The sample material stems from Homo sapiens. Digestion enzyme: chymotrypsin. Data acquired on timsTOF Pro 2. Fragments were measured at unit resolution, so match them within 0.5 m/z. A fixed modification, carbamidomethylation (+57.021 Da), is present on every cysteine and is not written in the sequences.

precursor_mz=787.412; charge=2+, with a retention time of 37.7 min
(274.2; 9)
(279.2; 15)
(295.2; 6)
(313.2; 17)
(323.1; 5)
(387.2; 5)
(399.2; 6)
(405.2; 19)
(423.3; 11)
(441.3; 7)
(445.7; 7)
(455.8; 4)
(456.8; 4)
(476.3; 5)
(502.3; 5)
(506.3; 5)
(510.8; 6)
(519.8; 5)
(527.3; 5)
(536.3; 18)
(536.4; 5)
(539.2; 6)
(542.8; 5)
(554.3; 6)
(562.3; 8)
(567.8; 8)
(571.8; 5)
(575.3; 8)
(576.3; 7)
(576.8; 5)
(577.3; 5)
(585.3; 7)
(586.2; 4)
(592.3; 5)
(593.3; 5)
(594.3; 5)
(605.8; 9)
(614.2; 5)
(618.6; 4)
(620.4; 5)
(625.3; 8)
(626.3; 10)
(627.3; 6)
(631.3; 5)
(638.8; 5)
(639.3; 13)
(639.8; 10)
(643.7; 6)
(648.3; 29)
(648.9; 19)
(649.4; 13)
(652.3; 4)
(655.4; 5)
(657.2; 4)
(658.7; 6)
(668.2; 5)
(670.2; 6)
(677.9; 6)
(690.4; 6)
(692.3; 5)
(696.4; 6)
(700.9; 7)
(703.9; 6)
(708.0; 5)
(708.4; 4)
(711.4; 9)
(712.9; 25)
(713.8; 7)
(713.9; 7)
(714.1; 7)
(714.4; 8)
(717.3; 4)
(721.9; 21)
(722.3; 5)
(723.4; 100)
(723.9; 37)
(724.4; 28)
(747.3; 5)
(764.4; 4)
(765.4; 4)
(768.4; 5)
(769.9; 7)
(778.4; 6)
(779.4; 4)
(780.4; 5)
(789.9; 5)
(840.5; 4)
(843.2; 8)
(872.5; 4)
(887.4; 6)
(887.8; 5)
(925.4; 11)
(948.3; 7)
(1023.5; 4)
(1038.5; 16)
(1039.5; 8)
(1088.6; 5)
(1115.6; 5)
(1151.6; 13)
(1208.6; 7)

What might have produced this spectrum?
GAPSKPSGQDLLGSFL (near certain, 99%)

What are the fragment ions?
723.4 = y14++ | 648.3 = b14++ | 721.9 = b15++ | 405.2 = y4-H2O | 536.3 = y5 | 313.2 = b4 | 1038.5 = b11 | 279.2 = y2 | 1151.6 = b12 | 925.4 = b10 | 423.3 = y4 or b5-H2O | 625.3 = b7 | 714.4 = y14-H2O++ | 1039.5 = b11 isotope | 1208.6 = b13 | 441.3 = b5 | 295.2 = b4-H2O | 1115.6 = y11-H2O | 764.4 = y7

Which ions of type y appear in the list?
y2, y5, y7 and y14.